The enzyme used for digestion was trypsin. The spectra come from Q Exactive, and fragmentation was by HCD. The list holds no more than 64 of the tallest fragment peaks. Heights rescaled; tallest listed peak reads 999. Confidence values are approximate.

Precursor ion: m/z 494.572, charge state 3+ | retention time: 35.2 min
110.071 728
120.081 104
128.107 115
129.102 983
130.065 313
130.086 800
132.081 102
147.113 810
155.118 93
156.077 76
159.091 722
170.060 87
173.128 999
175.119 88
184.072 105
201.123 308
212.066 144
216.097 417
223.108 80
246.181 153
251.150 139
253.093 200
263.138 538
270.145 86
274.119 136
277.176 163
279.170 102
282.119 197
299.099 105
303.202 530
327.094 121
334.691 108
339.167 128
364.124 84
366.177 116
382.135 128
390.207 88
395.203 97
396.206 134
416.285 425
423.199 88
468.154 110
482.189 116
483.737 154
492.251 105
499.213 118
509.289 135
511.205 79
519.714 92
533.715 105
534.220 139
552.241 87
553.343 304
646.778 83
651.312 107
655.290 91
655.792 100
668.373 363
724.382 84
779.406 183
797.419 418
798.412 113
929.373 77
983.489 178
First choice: SLSND[Dehydrated]WEDHLGVK (confidence 0.50) or SLS[Dehydrated]NDWEDHLGVK (confidence 0.35) or other (confidence 0.15)
Localization is not certain.
Ions assigned (top candidate): 147.113 (y_1 +K) | 246.181 (y_2 +V) | 303.202 (y_3 +G) | 416.285 (y_4 +L) | 553.343 (y_5 +H) | 277.176 (y_5++) | 668.373 (y_6 +D) | 334.691 (y_6++) | 797.419 (y_7 +E) | 983.489 (y_8 +W) | 492.251 (y_8++) | 201.123 (b_2 +SL) | 499.213 (b_5 +SND[Dehydrated]) | 929.373 (b_8 +WED) | 533.715 (b_9++ +H) | 129.102 (y_1-H2O) | 130.086 (y_1-NH3) | 779.406 (y_7-H2O) | 390.207 (y_7-H2O++) | 483.737 (y_8-NH3++) | 270.145 (b_3-H2O) | 482.189 (b_5-NH3) | 173.128 (a_2) | 184.072 (internal ND[Dehydrated]-CO) | 212.066 (internal ND[Dehydrated]) | 251.150 (internal HL) | 253.093 (internal DH) | 299.099 (internal SND[Dehydrated]) | 364.124 (internal EDH-H2O) | 366.177 (internal DHL) | 382.135 (internal EDH) | 423.199 (internal DHLG) | 110.071 (Imm-H) | 159.091 (Imm-W) | 534.220 (b_9++ isotope)